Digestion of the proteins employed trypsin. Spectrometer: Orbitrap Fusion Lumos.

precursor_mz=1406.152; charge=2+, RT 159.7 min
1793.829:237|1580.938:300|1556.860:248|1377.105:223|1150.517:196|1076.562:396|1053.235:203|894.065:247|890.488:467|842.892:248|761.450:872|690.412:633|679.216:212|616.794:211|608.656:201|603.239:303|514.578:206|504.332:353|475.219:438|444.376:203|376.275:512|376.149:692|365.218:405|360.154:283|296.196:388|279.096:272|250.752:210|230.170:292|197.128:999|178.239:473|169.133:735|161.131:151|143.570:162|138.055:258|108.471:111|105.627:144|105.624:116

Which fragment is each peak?
761.450	y4
376.149	b3
690.412	y3
376.275	y1
890.488	y5
475.219	b4
1076.562	y6
296.196	internal-PVV
504.332	y2
603.239	internal-PFDQD
230.170	cleaved tag
360.154	internal-DPF
279.096	b2
1793.829	y12

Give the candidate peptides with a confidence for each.
DYPVVSIEDPFDQDDWEAWQK[TMT6plex]
P(correct): 0.99
Close rivals: -